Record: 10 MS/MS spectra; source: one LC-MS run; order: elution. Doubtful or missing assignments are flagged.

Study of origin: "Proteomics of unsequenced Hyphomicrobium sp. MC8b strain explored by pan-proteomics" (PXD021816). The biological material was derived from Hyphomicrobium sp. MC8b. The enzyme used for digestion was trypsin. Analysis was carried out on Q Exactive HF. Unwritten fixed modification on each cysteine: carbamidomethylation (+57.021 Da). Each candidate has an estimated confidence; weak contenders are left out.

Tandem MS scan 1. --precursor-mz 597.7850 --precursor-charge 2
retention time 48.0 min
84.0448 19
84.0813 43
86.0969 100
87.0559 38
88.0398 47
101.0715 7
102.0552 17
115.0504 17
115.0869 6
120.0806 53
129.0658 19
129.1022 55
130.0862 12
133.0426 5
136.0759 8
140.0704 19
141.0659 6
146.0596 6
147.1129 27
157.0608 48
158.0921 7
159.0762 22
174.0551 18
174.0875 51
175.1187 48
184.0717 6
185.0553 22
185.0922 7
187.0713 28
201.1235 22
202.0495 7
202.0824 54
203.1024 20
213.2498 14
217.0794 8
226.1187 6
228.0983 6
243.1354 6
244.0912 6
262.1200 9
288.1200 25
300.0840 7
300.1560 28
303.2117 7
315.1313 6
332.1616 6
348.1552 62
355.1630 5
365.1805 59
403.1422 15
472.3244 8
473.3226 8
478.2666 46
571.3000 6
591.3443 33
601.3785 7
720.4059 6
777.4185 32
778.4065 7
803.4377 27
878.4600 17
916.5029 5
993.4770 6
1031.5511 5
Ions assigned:
- 147.11: y1
- 365.18: y2
- 478.27: y3
- 591.34: y4
- 720.41: y5
- 777.42: y6
- 878.46: y7
- 993.48: y8
- 202.08: b2
- 129.10: y1-18
- 130.09: y1-17
- 348.16: y2-17
- 184.07: b2-18
- 185.06: b2-17
- 300.08: b3-17
- 87.06: a1
- 174.09: a2
- 141.07: internal TG-18
- 159.08: internal TG
- 187.07: internal GE
- 243.14: internal EL
- 288.12: internal TGE
- 300.16: internal GEL
- 332.16: internal LW[Dioxidation]
- 84.04: imm(E-18)
- 84.08: imm(K-17)
- 86.10: imm(L/I)
- 88.04: imm(D)
- 102.06: imm(E)
Best hit: NSDTGELLW[Dioxidation]K
Posterior probability: 90%
Runners-up: -

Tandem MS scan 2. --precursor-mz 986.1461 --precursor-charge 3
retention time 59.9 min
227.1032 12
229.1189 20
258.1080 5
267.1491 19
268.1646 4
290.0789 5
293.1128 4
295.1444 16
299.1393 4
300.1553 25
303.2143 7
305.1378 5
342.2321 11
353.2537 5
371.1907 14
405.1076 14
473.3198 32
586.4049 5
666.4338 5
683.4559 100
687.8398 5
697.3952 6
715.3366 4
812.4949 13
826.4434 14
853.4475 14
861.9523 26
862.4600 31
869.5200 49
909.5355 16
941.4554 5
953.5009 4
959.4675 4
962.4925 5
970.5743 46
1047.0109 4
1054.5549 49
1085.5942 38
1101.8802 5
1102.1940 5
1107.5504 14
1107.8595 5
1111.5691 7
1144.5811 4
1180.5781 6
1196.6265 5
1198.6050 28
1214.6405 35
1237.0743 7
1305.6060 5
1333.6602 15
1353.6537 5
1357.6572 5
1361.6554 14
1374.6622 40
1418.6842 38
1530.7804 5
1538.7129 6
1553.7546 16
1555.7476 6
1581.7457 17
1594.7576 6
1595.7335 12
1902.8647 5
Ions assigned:
- 303.21: y2
- 473.32: y4
- 586.40: y5
- 683.46: y6
- 342.23: y6^2
- 812.49: y7
- 869.52: y8
- 970.57: y9
- 1085.59: y10
- 1214.64: y11
- 1374.66: y12
- 687.84: y12^2
- 1594.76: y14
- 229.12: b2
- 300.16: b3
- 371.19: b4
- 1198.61: b12
- 1361.66: b13
- 1418.68: b14
- 1581.75: b15
- 666.43: y6-17
- 1196.63: y11-18
- 1357.66: y12-17
- 1180.58: b12-18
- 1553.75: a15
- 227.10: internal EP
- 258.11: internal DAA
- 268.16: internal PIG
- 290.08: internal CE
- 405.11: internal CED
Best hit: IDAAVGRIEDGTYGYCEDTGEPIGLKR via the M+1 peak
Posterior probability: 99%
Runners-up: -

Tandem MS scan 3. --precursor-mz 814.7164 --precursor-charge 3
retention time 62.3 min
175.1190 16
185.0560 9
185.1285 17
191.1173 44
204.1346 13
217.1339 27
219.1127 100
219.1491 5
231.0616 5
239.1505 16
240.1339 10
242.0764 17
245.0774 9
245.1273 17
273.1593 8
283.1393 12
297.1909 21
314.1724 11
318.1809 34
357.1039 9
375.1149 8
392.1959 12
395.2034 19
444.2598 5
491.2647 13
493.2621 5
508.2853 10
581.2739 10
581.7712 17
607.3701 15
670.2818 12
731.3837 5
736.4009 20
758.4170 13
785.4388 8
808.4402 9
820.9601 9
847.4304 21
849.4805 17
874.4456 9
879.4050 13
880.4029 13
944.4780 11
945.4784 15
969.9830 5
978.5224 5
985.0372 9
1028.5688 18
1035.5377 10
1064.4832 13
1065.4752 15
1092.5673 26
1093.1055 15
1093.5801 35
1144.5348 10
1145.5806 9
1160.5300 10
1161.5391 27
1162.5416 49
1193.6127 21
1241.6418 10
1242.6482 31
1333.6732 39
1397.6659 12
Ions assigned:
- 175.12: y1
- 395.20: y3
- 508.29: y4
- 736.40: y6
- 849.48: y7
- 978.52: y8
- 1035.54: y9
- 1092.57: y10
- 1193.61: y11
- 1397.67: y13
- 491.26: y4-17
- 1333.67: y13-64
- 242.08: b3-18
- 1093.58: y10+i
Best hit: GSDKDPFPAEGM[Oxidation]TGGEIEVLGYR via the M+1 peak
Posterior probability: 95%
Runners-up: -

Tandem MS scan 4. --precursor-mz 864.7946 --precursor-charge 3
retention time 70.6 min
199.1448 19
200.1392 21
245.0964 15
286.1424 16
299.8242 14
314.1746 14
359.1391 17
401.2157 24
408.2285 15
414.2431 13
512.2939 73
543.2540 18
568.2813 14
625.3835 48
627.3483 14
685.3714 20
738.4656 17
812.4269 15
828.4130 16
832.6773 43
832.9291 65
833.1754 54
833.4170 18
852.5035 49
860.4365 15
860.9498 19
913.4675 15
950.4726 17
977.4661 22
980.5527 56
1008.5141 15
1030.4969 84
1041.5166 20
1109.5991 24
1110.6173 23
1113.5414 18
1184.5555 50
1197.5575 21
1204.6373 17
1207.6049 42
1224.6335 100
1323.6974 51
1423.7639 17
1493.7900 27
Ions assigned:
- 512.29: y4
- 625.38: y5
- 738.47: y6
- 852.50: y7
- 980.55: y9
- 1109.60: y10
- 1224.63: y11
- 1323.70: y12
- 1493.79: y14
- 200.14: b2
- 627.35: b6
- 314.17: b6^2
- 408.23: y3-17
- 1207.60: y11-17
- 199.14: internal VV
- 245.10: internal PM[Oxidation]
- 359.14: internal PM[Oxidation]N
Best hit: AKEIGQPM[Oxidation]NIAVVDEGANLISHIR via the M+1 peak
Posterior probability: 80%
Runners-up: AKEIGQP[Oxidation]MNIAVVDEGANLISHIR via the M+1 peak, 5%
Same sequence; the site is what is uncertain.

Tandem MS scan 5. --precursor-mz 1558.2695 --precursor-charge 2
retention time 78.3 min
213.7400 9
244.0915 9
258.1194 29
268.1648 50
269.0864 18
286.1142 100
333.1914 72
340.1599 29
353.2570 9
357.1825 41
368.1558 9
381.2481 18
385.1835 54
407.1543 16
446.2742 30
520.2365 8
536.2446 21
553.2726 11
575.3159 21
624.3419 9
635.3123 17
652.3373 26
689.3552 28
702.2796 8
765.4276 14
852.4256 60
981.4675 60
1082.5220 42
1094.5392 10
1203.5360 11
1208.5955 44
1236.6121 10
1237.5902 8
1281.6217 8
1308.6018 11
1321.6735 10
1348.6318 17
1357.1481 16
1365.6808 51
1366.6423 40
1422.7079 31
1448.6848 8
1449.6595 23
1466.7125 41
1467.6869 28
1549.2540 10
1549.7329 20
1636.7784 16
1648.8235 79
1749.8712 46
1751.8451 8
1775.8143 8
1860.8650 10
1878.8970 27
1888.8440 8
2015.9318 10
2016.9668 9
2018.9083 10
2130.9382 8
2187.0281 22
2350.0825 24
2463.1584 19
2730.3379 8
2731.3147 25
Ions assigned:
- 333.19: y2
- 446.27: y3
- 575.32: y4
- 689.36: y5
- 852.43: y6
- 981.47: y7
- 1094.54: y8
- 1208.60: y9
- 1321.67: y10
- 1422.71: y11
- 1648.82: y13
- 1749.87: y14
- 1878.90: y15
- 2015.93: y16
- 2187.03: y18
- 2350.08: y19
- 2463.16: y20
- 1281.62: y21^2
- 2730.34: y23
- 1365.68: y23^2
- 1237.59: b12
- 1366.64: b13
- 1467.69: b14
- 1860.87: y15-18
- 1357.15: y23-17^2
- 269.09: b3-18
- 368.16: b4-18
- 536.24: b6-18
- 635.31: b7-18
- 1082.52: b11-18
- 1348.63: b13-18
- 1449.66: b14-18
- 1549.25: parent-18^2
- 1549.73: parent-17^2
- 244.09: internal NE
- 268.16: internal VPA
- 381.25: internal PAVI
- 407.15: internal EYN
- 520.24: internal NLEY
Best hit: DGNVPAVIYGNHETPETINLEYNELWK
Posterior probability: 90%
Runners-up: -

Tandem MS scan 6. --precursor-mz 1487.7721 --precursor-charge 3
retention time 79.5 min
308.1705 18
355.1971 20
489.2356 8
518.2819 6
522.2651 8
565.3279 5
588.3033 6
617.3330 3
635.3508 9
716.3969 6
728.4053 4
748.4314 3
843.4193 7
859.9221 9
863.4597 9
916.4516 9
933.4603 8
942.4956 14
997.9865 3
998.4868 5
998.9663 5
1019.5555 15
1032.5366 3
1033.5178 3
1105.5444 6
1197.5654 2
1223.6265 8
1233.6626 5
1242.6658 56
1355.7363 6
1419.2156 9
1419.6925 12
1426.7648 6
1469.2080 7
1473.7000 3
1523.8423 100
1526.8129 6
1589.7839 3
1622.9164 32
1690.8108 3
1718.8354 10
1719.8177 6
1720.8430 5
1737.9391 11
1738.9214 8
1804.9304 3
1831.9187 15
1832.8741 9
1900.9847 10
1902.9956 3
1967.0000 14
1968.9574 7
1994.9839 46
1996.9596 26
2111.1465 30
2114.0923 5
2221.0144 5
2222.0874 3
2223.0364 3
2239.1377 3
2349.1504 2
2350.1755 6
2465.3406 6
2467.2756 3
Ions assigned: -
Best hit: not identified

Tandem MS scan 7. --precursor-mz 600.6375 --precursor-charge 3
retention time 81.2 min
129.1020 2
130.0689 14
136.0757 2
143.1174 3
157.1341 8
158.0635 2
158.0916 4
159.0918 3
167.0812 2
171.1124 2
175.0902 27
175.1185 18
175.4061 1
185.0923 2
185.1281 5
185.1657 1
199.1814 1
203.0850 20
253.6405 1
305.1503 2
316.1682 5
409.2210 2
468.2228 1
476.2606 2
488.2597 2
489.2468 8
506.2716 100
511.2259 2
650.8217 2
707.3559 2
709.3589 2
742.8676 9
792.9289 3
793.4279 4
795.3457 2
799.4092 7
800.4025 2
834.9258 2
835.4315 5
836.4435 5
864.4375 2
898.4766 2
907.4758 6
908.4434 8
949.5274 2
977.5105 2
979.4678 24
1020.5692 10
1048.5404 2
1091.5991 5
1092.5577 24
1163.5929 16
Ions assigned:
- 175.12: y1
- 409.22: y3
- 506.27: y4
- 253.64: y4^2
- 650.82: y11^2
- 707.36: y12^2
- 742.87: y13^2
- 799.41: y14^2
- 834.93: y15^2
- 203.09: b2
- 316.17: b3
- 158.09: y1-17
- 488.26: y4-18
- 489.25: y4-17
- 898.48: b9-17
- 175.09: a2
- 157.13: internal AI-28
- 167.08: internal PS-18
- 185.09: internal PS
- 185.13: internal AI
Best hit: MAIALNTLSLEDPSFR + a sodium ion in place of a proton (+21.982 Da) (site open)
Posterior probability: 90%
Runners-up: -

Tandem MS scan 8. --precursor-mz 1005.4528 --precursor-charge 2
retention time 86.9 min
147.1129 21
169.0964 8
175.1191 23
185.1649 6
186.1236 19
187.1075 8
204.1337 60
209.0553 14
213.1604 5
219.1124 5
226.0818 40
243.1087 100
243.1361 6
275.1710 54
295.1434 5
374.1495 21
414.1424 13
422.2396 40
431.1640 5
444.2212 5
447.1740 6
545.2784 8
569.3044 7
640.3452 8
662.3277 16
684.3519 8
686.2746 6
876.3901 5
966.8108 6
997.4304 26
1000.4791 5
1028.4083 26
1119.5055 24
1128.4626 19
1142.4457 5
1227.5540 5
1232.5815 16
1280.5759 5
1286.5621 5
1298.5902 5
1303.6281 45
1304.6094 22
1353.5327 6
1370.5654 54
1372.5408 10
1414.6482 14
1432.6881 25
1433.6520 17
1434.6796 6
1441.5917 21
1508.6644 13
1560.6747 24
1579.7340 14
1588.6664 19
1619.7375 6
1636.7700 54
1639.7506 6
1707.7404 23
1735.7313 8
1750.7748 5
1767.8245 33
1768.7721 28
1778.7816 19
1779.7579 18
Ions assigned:
- 147.11: y1
- 204.13: y2
- 275.17: y3
- 422.24: y4
- 569.30: y5
- 640.35: y6
- 1119.51: y10
- 1232.58: y11
- 1303.63: y12
- 1432.69: y13
- 1579.73: y14
- 1636.77: y15
- 1767.82: y16
- 243.11: b2
- 374.15: b3
- 431.16: b4
- 1028.41: b9
- 1142.45: b10
- 1370.57: b12
- 1441.59: b13
- 1588.67: b14
- 1735.73: b15
- 186.12: y2-18
- 187.11: y2-17
- 1414.65: y13-18
- 1619.74: y15-17
- 1750.77: y16-17
- 226.08: b2-17
- 414.14: b4-17
- 1353.53: b12-17
- 1560.67: a14
- 1707.74: a15
- 219.11: internal AF
- 295.14: internal FF
Best hit: NQMGFEALDNIDAFFAGK + a sodium ion in place of a proton (+21.982 Da) (site open)
Posterior probability: 90%
Runners-up: -

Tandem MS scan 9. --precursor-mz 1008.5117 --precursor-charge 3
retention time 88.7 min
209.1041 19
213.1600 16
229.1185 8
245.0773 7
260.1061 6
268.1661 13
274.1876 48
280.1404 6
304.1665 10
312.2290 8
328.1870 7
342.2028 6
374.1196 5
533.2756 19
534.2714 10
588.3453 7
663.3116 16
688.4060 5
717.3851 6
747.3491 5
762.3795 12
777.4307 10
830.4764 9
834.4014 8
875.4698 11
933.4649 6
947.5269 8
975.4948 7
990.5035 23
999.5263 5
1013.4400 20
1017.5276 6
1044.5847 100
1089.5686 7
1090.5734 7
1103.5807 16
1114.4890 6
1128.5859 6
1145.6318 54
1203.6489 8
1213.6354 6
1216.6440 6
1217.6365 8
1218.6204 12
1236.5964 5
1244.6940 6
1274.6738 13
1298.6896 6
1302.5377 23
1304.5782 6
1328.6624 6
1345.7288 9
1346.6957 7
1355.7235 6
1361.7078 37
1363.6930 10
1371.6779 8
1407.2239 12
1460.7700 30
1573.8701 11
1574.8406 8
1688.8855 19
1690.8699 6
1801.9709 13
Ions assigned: -
Best hit: unassigned

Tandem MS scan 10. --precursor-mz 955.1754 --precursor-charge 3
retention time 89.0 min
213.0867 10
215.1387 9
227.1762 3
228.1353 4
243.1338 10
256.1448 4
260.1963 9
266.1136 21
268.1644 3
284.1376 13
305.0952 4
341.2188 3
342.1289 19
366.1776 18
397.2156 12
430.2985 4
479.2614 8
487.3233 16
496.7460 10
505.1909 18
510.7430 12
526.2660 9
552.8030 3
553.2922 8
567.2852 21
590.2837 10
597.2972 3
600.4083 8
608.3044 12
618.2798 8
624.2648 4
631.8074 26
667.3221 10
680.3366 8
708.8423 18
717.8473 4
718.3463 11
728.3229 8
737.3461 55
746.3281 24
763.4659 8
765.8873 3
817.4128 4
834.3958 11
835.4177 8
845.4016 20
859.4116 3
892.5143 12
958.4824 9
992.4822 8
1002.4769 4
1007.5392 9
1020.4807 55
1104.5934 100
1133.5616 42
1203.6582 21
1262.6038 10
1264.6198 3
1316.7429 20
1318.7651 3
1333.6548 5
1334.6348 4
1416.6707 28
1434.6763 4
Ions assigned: -
Best hit: none found